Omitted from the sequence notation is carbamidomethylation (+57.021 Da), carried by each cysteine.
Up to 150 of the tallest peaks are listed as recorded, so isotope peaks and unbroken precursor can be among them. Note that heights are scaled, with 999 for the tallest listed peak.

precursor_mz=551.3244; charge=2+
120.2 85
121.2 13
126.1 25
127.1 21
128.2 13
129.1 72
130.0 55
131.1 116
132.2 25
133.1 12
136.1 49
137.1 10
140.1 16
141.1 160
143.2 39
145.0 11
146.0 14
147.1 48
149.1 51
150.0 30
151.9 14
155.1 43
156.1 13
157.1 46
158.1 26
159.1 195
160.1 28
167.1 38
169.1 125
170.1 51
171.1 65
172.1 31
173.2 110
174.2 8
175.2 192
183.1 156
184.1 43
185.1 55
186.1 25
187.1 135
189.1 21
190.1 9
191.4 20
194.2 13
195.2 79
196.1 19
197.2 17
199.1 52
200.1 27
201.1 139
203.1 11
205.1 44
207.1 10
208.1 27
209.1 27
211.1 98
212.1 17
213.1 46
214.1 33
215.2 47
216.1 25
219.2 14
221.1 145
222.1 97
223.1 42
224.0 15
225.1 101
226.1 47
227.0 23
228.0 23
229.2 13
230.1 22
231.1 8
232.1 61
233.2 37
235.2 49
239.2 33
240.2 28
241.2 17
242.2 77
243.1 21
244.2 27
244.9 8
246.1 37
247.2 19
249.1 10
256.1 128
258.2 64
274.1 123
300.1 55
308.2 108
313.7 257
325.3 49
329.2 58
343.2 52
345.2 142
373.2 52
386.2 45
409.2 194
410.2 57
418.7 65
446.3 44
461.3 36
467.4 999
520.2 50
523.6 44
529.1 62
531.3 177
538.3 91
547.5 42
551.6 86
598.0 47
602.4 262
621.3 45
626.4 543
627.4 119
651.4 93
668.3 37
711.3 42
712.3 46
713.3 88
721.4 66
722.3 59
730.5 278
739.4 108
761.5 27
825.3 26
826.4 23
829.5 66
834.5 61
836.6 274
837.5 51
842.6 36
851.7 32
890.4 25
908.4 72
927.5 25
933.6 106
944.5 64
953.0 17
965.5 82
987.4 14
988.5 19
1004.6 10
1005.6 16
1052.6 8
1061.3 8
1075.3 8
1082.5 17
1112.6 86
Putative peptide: PAPPLPSLPGR
Confidence in the match: very strong, 99%
Calculated monoisotopic mass: 1100.6342 Da
Share of listed intensity explained: 33%
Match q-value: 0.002
Protein match: Signal peptide peptidase SppA, 67K type (sppA, A0QSH0)
Labelled peaks:
ion	m/z
y(9)++	467.4
y(6)	626.4
y(8)	836.6
y(6)++	313.7
y(1)	175.2
a(2)	141.1
b(4)-H2O	345.2
b(2)	169.1
y(6) iso1	627.4
y(7)	739.4
y(9)	933.6
y(7)-H2O	721.4
y(2)	232.1
y(3)	329.2
y(8) iso1	837.5
y(2)-NH3	215.2
y(1)-H2O	157.1
b(10)	927.5

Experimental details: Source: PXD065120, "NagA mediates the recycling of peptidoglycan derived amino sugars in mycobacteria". The sample is from Mycolicibacterium smegmatis. The sample: material: whole cells; medium: Middlebrook 7H9; time: mid-exponential phase (OD600 0.8); genotype: nagA deletion mutant. Protease used: trypsin. Instrument = Orbitrap Fusion. MS2 resolution: low (0.5 m/z tolerance).